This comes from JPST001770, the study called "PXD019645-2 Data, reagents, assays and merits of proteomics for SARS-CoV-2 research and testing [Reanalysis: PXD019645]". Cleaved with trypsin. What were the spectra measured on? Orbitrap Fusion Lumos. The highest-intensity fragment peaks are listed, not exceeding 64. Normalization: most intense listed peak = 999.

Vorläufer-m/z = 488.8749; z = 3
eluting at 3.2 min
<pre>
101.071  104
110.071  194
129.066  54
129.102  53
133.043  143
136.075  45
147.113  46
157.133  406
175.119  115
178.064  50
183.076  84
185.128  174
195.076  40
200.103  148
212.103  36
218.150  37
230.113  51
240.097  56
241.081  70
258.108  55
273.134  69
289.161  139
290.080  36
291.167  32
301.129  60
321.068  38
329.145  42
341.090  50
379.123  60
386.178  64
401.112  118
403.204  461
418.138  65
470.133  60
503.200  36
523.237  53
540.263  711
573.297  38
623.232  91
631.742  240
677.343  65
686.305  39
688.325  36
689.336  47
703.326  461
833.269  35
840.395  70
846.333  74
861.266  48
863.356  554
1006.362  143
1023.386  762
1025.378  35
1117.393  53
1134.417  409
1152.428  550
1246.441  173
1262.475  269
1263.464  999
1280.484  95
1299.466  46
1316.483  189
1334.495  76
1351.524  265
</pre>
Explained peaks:
175.119: y(1)
289.161: y(2)
403.204: y(3)
540.263: y(4)
703.326: y(5)
863.356: y(6)
1023.386: y(7)
1152.428: y(8)
1280.484: y(9)
1351.524: y(10)
185.128: b(2)
386.178: y(3)-NH3
523.237: y(4)-NH3
686.305: y(5)-NH3
846.333: y(6)-NH3
1006.362: y(7)-NH3
1134.417: y(8)-H2O
1262.475: y(9)-H2O
1263.464: y(9)-NH3
631.742: y(9)-H2O²⁺
1334.495: y(10)-NH3
157.133: a(2)
200.103: internal-AQ
230.113: internal-QE-CO
240.097: internal-QE-H2O
258.108: internal-QE
273.134: internal-YH-CO
290.080: internal-EC(+57.02)
301.129: internal-YH
321.068: internal-C(+57.02)C(+57.02)
329.145: internal-AQE
418.138: internal-QEC(+57.02)
101.071: Imm-Q
110.071: Imm-H
133.043: Imm-C(cam)
136.075: Imm-Y
What it could be:
1. LAQEC(+57.02)C(+57.02)YHNNR: near certain, 99%
Modified residues: carbamidomethylation on C5 and carbamidomethylation on C6
Calculated mass: 1463.6034 Da
Mass error: -0.4 ppm
Bond coverage: 10 of 10
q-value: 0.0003
Measured neutral mass: 1463.603 Da